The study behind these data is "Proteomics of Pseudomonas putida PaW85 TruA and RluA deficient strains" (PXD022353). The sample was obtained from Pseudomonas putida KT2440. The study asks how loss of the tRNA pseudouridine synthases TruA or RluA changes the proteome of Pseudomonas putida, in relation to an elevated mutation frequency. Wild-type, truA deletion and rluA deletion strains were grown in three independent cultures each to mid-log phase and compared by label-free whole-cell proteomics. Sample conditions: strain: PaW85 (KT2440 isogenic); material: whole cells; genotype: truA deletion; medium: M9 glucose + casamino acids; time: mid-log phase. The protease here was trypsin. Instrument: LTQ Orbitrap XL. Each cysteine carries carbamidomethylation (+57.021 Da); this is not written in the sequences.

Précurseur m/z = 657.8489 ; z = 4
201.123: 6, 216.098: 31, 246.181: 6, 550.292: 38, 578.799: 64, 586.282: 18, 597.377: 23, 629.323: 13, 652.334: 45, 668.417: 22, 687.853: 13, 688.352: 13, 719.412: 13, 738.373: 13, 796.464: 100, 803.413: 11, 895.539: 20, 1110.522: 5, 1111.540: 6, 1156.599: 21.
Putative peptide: LREVVAQVEQTAFGPAQNEKGEVK with an M+1 precursor 0.90
Formula: C114H187N33O38
Monoisotopic mass: 2626.3715 Da
Share of listed intensity explained: 81%
Bond coverage: 11 of 23
Neutral mass: 2627.366 Da (M+1 peak)
Fragment ions: y_2 = 246.18, y_10^2 = 550.29, y_11^2 = 578.80, b_5 = 597.38, y_12^2 = 652.33, b_6 = 668.42, y_13^2 = 687.85, y_13^2 M+1 = 688.35, y_14^2 = 738.37, b_7 = 796.46, y_7 = 803.41, b_8 = 895.54, y_11 = 1156.60